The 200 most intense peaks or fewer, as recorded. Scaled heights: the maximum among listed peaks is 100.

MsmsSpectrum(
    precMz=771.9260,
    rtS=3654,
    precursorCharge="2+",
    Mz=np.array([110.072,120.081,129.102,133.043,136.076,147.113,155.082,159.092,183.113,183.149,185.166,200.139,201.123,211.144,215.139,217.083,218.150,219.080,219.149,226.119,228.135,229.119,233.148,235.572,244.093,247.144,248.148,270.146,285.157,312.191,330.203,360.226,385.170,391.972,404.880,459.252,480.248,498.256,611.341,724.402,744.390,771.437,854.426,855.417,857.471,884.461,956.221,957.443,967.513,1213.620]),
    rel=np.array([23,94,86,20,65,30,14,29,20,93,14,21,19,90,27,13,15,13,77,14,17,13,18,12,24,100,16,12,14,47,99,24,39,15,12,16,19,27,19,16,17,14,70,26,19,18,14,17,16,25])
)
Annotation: y2 +LT (233.15), y3 +P (330.20), y4 +E (459.25), b2 +FV (247.14), b3 +L (360.23), b7 (744.39), b8 +I (857.47), b11 +LNE (1213.62), y2-H2O (215.14), y3-H2O (312.19), a2 (219.15), internal PGTE (385.17), internal PGTEI (498.26), internal PGTEIL (611.34), F immonium (120.08), b2 13C (248.15)
Candidate: FVLPGTEILNEPLT, probability 99%
Modifications: none
Elemental formula: C72H115N15O22
Monoisotopic mass: 1541.8341 Da
Mass error: +2.2 ppm
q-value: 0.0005
Organism: Anaerostipes caccae
Neutral mass: 1541.837 Da
Order taken from the database: F1-V2, P4-E7, L9-N10, L13-T14

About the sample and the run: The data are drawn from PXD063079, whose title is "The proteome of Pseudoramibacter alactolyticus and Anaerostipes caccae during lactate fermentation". Species listed for the study: Anaerostipes caccae and Pseudoramibacter alactolyticus. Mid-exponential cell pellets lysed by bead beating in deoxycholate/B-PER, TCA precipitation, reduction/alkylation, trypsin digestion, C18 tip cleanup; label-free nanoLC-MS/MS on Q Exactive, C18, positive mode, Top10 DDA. Sample conditions: material: cells; time: mid-exponential phase. The protein sample was treated with trypsin for digestion. The mass spectrometer used was Q Exactive, with HCD as the fragmentation method.